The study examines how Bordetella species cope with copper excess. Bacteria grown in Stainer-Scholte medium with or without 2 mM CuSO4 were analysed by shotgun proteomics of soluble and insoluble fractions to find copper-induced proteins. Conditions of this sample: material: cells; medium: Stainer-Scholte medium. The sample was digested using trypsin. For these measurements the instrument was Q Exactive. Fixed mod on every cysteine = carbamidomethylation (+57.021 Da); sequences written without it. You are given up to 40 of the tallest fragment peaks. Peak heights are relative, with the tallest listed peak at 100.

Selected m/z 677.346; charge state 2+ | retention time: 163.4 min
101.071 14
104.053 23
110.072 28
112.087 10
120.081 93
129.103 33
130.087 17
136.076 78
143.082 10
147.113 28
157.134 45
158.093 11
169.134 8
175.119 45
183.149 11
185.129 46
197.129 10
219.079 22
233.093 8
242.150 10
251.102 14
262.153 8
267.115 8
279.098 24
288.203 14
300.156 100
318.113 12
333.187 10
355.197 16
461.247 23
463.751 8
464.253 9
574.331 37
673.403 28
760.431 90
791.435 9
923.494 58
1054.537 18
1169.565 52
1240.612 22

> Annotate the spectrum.
101.071 (imm(Q)), 104.053 (imm(M)), 112.087 (imm(R-NH3)), 136.076 (imm(Y)), 157.134 (a2), 158.093 (y1-NH3), 175.119 (y1), 185.129 (b2), 233.093 (int(YS-H2O)), 242.150 (int(LQ)), 251.102 (int(YS)), 262.153 (y2), 300.156 (b3), 318.113 (int(ADM)), 333.187 (y3), 461.247 (y4), 574.331 (y5), 673.403 (y6), 760.431 (y7), 923.494 (y8), 1054.537 (y9), 1169.565 (y10)

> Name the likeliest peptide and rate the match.
IADMYSVLQASR, very high, 99%

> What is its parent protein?
Isovaleryl-CoA dehydrogenase, mitochondrial (L490_4776, A0ABR4RFR6), residues 290 to 301.

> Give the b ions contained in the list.
b2 and b3.

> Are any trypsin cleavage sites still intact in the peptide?
Missed cleavages: none.